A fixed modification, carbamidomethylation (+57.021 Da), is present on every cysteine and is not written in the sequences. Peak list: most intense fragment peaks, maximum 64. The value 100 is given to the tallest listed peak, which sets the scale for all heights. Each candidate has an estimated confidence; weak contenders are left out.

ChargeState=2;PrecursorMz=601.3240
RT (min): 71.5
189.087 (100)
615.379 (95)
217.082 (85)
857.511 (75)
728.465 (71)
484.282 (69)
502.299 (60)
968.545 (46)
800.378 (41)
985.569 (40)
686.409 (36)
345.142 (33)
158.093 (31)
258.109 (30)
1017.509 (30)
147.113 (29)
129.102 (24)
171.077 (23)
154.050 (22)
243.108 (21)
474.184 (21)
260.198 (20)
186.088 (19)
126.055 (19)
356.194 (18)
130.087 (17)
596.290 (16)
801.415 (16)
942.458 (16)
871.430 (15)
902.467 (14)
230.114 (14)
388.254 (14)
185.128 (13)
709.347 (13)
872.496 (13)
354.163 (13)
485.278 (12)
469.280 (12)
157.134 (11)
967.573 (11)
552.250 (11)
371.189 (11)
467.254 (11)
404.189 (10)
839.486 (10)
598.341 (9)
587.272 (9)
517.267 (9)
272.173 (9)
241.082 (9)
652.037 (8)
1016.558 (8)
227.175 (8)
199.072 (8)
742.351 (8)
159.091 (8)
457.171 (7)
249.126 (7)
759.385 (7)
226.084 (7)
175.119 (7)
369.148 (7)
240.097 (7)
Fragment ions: 147.11 y1 +K, 260.20 y2 +L, 388.25 y3 +Q, 502.30 y4 +N, 615.38 y5 +L, 728.47 y6 +L, 857.51 y7 +E, 985.57 y8 +Q, 217.08 b2 +SE, 345.14 b3 +Q, 474.18 b4 +E, 587.27 b5 +L, 942.46 b8 +LNQ, 129.10 y1-H2O, 130.09 y1-NH3, 485.28 y4-NH3, 839.49 y7-H2O, 967.57 y8-H2O, 968.55 y8-NH3, 484.28 y8-H2O^2, 199.07 b2-H2O, 189.09 a2, 227.18 internal LL, 230.11 internal EQ-CO, 240.10 internal EQ-H2O, 243.11 internal NQ, 258.11 internal EQ, 356.19 internal LNQ, 469.28 internal LLNQ
ID: SEQELLNQLK
Assignment confidence: 99%
Monoisotopic mass: 1200.6350 Da
Mass error: -1.3 ppm
Explained intensity: 66%
From protein: Vitellogenin (RvY_01073-1, A0A1D1UL42)
Position in protein: 1251-1260
Protein's organism: Ramazzottius varieornatus

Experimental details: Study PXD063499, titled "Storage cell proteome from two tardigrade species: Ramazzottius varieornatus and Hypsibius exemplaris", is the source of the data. Species in the dataset: Ramazzottius varieornatus and Hypsibius exemplaris. Conditions of this sample: material: storage cells; treatment: starved 48 h. Enzyme: trypsin. MS2 spectra: HCD, acquired on Orbitrap Exploris 480.